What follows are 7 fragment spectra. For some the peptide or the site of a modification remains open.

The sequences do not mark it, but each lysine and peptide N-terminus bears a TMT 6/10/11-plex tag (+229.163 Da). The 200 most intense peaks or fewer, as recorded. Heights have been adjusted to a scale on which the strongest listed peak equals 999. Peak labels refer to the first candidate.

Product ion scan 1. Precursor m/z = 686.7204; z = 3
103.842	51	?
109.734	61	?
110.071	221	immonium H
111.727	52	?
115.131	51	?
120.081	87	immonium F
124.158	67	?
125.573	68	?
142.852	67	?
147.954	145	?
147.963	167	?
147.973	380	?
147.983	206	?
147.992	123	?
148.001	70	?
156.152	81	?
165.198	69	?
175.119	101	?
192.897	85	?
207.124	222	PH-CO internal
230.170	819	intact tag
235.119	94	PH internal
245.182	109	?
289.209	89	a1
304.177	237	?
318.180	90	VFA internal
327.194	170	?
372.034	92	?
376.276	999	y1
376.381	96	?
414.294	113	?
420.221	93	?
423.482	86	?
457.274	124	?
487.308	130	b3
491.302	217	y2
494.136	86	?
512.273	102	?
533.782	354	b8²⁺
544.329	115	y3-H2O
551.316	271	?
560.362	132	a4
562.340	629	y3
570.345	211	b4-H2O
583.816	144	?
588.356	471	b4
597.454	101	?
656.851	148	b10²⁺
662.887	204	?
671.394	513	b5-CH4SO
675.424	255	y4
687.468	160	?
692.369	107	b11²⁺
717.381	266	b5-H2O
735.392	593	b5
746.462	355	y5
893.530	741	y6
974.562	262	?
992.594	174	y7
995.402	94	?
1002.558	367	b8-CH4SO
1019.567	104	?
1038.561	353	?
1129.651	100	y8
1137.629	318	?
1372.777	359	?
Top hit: SLGTM[+15.9949]PPHVFAIADK
Estimated probability: 99%
Formula: C88[13C]8H154N20[15N]2O25S | Calculated mass: 2057.1385 Da | Residues whose order the peaks leave open: S1-G3

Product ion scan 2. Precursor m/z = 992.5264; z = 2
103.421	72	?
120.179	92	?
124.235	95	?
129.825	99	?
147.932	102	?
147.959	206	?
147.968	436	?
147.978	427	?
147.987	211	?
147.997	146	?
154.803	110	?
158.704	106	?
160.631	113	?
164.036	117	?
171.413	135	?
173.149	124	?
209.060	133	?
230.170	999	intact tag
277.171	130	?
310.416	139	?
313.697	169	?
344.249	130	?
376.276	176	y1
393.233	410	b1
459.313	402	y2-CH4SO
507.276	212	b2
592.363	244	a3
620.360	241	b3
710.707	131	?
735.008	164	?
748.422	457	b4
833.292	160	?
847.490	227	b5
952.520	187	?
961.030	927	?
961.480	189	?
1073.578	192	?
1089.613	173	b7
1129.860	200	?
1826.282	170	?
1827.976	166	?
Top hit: YNLQVLEAEGDM[+15.9949]K
Estimated probability: 99%
Formula: C81[13C]8H144N18[15N]2O28S | Calculated mass: 1983.0389 Da | Residues whose order the peaks leave open: L6-E7, A8-M12

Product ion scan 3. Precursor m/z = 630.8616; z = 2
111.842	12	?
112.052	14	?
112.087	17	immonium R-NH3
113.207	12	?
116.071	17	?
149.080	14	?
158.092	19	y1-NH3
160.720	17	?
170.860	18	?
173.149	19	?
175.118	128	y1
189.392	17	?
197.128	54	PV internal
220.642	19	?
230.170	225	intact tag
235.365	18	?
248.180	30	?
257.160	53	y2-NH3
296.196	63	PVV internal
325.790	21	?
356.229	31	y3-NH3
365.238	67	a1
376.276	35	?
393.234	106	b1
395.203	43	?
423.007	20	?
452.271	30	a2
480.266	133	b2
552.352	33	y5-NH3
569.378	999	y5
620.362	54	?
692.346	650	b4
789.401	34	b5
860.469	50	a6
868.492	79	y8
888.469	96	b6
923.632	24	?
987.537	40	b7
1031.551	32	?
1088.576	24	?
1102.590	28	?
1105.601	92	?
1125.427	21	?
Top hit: YSPDPVVVR
Estimated probability: 99%
Formula: C55[13C]4H94N13[15N]O16 | Calculated mass: 1259.7077 Da | Residues whose order the peaks leave open: P3-D4

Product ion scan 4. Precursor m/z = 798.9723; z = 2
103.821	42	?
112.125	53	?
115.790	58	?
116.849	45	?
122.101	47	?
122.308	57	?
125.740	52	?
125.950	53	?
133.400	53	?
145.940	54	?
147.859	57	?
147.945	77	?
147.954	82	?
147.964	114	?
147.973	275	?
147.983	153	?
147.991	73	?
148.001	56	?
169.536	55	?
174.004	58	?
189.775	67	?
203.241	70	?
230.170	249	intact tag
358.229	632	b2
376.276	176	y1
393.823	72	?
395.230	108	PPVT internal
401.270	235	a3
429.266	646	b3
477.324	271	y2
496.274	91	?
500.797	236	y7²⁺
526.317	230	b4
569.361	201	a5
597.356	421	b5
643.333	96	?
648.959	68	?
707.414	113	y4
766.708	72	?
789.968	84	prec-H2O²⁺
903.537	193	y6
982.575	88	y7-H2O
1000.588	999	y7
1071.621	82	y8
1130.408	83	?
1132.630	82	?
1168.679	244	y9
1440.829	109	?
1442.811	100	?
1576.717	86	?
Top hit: GAAPAPPVTETK
Estimated probability: 99%
Formula: C66[13C]8H123N15[15N]2O21 | Calculated mass: 1595.9289 Da | Residues whose order the peaks leave open: G1-A2, P7-V8, T9-E10

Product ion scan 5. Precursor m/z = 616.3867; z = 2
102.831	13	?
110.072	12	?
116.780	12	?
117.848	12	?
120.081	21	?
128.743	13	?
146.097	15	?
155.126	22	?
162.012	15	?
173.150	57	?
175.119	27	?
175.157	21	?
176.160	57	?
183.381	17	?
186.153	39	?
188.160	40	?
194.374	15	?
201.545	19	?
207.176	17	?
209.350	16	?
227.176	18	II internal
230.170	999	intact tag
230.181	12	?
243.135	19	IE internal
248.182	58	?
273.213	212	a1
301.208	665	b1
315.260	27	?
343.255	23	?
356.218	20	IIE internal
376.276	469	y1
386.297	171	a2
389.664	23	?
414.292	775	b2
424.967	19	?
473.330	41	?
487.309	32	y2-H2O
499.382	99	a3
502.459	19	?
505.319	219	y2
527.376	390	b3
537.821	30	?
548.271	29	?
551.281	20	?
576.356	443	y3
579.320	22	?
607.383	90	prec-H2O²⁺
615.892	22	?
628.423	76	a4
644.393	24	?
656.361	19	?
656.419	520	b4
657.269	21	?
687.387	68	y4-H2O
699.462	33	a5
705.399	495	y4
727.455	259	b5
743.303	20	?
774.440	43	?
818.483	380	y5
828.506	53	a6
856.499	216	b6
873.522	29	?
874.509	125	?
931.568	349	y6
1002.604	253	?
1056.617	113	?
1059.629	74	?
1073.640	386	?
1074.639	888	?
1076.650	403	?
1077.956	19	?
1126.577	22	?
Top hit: AIIEAEK
Estimated probability: 50%
Alternative assignments: ALIEAEK (50%)
Leucine and isoleucine cannot be told apart here.

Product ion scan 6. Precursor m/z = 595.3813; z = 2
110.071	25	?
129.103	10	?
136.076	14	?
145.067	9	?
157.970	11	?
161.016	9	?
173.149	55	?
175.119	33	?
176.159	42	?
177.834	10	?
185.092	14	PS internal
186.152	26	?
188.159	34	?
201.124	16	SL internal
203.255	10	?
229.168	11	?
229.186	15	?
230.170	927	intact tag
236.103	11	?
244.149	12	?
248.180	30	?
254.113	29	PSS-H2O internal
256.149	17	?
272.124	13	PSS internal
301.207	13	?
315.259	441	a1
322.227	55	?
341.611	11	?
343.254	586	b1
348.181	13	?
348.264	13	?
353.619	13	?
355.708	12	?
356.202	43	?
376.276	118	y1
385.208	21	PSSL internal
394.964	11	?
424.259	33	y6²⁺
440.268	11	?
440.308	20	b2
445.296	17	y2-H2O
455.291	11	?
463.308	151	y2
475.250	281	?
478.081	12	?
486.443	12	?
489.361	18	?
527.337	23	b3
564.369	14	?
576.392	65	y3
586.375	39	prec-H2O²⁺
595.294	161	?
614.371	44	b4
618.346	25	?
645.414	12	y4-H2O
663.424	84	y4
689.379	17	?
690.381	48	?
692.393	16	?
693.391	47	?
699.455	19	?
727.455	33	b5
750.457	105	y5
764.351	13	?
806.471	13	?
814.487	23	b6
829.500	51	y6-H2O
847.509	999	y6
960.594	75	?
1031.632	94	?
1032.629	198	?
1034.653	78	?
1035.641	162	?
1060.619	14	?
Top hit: LPSSLSK
Estimated probability: 99%
Formula: C48[13C]8H98N10[15N]2O15 | Calculated mass: 1188.7484 Da | Residues whose order the peaks leave open: none

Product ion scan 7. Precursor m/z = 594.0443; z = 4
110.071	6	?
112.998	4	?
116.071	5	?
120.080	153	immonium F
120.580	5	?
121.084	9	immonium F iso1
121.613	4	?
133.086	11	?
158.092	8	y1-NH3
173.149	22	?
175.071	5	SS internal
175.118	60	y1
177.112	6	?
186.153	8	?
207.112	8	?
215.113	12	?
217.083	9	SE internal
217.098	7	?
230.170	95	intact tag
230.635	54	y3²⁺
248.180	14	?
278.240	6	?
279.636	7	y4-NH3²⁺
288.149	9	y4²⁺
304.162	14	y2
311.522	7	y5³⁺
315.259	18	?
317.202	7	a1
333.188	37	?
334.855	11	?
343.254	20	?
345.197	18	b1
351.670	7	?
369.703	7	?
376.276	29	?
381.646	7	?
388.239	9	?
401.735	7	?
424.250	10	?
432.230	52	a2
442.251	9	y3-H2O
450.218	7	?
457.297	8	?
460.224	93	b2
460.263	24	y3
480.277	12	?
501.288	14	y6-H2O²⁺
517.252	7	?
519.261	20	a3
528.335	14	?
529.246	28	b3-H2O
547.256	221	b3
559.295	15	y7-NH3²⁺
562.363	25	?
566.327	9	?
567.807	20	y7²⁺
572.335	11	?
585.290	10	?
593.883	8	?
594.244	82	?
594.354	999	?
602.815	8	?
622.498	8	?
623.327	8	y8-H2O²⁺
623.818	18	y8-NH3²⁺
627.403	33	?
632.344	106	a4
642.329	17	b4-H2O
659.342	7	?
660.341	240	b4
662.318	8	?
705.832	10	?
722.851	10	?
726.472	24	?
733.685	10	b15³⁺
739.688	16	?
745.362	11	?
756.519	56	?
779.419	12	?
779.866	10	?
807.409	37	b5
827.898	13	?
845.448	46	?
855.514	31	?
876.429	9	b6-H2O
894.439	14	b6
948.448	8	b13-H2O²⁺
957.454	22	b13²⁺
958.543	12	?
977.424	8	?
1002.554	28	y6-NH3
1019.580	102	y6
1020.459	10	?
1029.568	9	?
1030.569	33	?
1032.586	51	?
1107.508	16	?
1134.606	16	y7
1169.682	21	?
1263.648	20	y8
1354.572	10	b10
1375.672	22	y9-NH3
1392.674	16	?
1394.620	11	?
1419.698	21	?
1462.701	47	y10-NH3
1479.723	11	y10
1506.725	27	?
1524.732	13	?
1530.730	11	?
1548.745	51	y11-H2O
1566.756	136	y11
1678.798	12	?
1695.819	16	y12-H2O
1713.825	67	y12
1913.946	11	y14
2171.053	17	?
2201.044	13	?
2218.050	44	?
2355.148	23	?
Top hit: DDSLFSSEEDSKDRER
Estimated probability: 99%
Formula: C92[13C]8H159N25[15N]2O39 | Calculated mass: 2372.1498 Da | Residues whose order the peaks leave open: S7-E8

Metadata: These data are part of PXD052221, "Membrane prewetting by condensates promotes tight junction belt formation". The sample under study is from Canis lupus familiaris. Time-resolved APEX2 proximity proteomics of ZO-1 in MDCK-II cells after a calcium switch, to follow how tight junction composition changes during belt assembly. Samples are compared with the calcium-depleted state (time zero) using TMT10plex labelling. Proteins were digested with trypsin. Acquisition instrument: Orbitrap Fusion Lumos.